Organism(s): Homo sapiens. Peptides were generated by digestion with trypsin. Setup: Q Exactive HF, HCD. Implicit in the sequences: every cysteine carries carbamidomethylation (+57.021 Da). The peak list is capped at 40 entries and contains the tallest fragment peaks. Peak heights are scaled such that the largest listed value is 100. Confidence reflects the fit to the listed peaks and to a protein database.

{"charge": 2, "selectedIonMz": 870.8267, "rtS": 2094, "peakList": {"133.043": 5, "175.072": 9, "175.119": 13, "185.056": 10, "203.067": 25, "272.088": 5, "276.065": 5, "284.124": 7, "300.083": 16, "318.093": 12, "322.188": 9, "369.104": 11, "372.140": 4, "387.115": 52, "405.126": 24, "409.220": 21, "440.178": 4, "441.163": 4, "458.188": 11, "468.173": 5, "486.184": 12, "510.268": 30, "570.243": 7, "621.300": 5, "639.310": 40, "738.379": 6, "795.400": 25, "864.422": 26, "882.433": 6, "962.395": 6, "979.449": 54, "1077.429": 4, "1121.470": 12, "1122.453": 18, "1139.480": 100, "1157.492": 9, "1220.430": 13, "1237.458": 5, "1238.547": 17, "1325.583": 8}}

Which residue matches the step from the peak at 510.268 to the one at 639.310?
Peak-to-peak difference 129.042; matches glutamate (E), residue mass 129.043.

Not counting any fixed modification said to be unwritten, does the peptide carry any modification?
Yes, as follows: phosphorylation on S8.

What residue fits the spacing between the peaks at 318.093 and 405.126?
Observed 87.033, residue mass 87.032, matched to serine (S).

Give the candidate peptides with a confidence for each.
1) DSDSVCDS(+79.97)GVETSFR, probability 99%

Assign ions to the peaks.
imm C(cam) at 133.04, a2 at 175.07, y1 at 175.12, b2-H2O at 185.06, b2 at 203.07, internal CD at 276.07, b3-H2O at 300.08, b3 at 318.09, y2 at 322.19, b4-H2O at 387.12, b4 at 405.13, y3 at 409.22, b5-H2O at 486.18, y4 at 510.27, y10-H3PO4²⁺ at 570.24, y5-H2O at 621.30, y5 at 639.31, y6 at 738.38, y7 at 795.40, y8-H3PO4 at 864.42, y8 at 962.40, y9-H3PO4 at 979.45, y9 at 1077.43, y10-H3PO4 at 1139.48, y10-NH3 at 1220.43, y10 at 1237.46, y11-H3PO4 at 1238.55, y12-H3PO4 at 1325.58

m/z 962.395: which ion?
At m/z 962.395: y8, corresponding to the last 8 residues (SGVETSFR), charge 1+.

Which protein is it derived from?
Nuclear factor NF-kappa-B p105 subunit (NFKB1, P19838), residues 920 to 934.

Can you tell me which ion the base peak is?
Peak at m/z 1139.480, assigned y10-H3PO4: the last 10 residues (CDSGVETSFR), charge 1+ after loss of phosphoric acid.